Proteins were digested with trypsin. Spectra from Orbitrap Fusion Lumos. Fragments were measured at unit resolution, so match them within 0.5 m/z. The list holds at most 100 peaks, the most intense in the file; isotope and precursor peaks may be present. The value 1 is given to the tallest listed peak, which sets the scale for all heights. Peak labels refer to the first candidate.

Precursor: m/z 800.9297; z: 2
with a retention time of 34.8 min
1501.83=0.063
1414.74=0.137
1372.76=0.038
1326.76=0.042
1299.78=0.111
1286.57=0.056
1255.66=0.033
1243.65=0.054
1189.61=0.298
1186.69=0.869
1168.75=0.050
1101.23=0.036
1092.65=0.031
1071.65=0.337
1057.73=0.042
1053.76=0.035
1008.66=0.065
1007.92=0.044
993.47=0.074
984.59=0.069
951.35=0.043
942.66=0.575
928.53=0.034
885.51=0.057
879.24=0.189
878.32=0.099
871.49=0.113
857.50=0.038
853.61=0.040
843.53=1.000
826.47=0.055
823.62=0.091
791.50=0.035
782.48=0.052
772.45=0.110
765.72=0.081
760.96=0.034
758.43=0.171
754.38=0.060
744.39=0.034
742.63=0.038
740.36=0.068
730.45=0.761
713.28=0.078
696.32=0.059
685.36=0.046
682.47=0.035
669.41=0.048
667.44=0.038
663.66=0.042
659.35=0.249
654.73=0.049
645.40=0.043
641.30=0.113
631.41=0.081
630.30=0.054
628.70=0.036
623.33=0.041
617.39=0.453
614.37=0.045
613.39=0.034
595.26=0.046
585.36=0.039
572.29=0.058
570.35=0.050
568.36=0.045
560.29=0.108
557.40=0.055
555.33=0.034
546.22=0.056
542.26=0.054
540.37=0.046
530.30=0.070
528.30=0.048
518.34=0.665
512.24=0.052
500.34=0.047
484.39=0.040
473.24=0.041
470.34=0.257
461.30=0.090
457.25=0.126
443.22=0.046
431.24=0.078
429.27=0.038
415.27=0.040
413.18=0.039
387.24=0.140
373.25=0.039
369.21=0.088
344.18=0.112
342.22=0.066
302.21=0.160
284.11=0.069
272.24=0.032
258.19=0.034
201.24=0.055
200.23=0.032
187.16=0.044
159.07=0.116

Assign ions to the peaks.
  461.30 y4
  518.34 y5 +G
  617.39 y6 +V
  730.45 y7 +L
  843.53 y8 +I
  942.66 y9 +V
  1071.65 y10 +E
  1186.69 y11 +D
  1299.78 y12 +I
  1414.74 y13 +D
  1501.83 y14 +S
  187.16 b2 +VS
  302.21 b3 +D
  415.27 b4 +I
  530.30 b5 +D
  659.35 b6 +E
  758.43 b7 +V
  871.49 b8 +I
  984.59 b9 +L
  258.19 y2-H2O
  443.22 y4-H2O
  500.34 y5-H2O
  826.47 y8-NH3
  1168.75 y11-H2O
  284.11 b3-H2O
  512.24 b5-H2O
  641.30 b6-H2O
  740.36 b7-H2O
  159.07 a2
  631.41 a6
  387.24 a4 or y3-NH3

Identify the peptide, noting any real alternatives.
- VSDIDEVILVGGQTR (99%)

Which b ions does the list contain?
b2, b3, b4, b5, b6, b7, b8 and b9.

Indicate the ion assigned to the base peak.
That's y8 at m/z 843.53, in other words the last 8 residues (ILVGGQTR), charge 1+.

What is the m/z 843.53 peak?
m/z 843.53 is due to y8, that is, the last 8 residues (ILVGGQTR), charge 1+.